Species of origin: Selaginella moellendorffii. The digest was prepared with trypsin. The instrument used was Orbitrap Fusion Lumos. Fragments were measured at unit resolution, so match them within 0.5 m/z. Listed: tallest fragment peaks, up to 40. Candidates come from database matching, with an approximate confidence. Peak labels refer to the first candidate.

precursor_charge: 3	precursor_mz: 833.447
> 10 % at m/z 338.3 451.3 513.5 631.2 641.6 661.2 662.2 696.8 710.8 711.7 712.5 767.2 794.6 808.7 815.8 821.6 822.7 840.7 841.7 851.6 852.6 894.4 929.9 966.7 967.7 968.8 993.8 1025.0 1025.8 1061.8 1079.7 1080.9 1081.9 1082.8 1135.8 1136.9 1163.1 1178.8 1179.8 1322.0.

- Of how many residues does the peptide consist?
  Residues: 24.

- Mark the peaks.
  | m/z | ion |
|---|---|
| 661.2 | b14++ |
| 710.8 | b15++ |
| 1079.7 | y9 |
| 966.7 | y8 |
| 851.6 | y7 |
| 967.7 | y8 13C |
| 767.2 | b16++ |
| 1025.0 | b21++ |
| 712.5 | b8 |
| 840.7 | b9 |
| 852.6 | y7 13C |
| 894.4 | y16++ |
| 451.3 | y3 |
| 338.3 | y2 |
| 815.8 | b17-H2O++ |
| 1135.8 | b12 |
| 1178.8 | y10 |
| 929.9 | y17++ |
| 1179.8 | y10 13C |
| 794.6 | y6 |
| 841.7 | b9 13C |
| 993.8 | y18++ |
| 641.6 | b7 |
| 513.5 | b6 |
| 1136.9 | b12 13C |
| 1061.8 | y9-H2O |

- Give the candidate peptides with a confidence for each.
  * AAVSALQAQPVVNAVIDGDDIIYR - firm